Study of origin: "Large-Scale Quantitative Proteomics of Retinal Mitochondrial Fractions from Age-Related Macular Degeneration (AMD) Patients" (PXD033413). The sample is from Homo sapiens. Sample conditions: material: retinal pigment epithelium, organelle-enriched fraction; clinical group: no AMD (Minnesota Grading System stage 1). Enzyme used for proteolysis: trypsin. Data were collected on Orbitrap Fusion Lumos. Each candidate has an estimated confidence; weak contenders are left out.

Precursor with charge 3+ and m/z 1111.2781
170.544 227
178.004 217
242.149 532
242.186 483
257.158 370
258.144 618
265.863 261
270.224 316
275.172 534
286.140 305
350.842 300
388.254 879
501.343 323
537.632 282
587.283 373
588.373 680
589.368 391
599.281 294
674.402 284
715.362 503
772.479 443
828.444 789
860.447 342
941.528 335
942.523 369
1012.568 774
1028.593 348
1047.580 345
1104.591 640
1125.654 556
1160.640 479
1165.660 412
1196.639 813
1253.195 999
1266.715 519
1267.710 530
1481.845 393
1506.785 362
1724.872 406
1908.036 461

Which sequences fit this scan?
LKETDQILAINGQALDQTITHQQAISILQK 99%

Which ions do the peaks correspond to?
275.172 y2 +QK, 388.254 y3 +L, 501.343 y4 +I, 588.373 y5 +S, 772.479 y7 +AI, 1028.593 y9 +QQ, 1165.660 y10 +H, 1266.715 y11 +T, 1908.036 y17, 1160.640 y21++, 242.186 b2 +LK, 715.362 b6, 828.444 b7 +I, 941.528 b8 +L, 1012.568 b9 +A, 1125.654 b10 +I, 258.144 y2-NH3, 242.149 int(QI), 1267.710 y11 M+1

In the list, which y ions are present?
y2, y3, y4, y5, y7, y9, y10, y11, y17 and y21.

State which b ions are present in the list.
b2, b6, b7, b8, b9 and b10.

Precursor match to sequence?
Referenced to the computed m/z of 1111.2788, the error is -0.7 ppm.

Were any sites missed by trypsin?
The count is 1, after K2.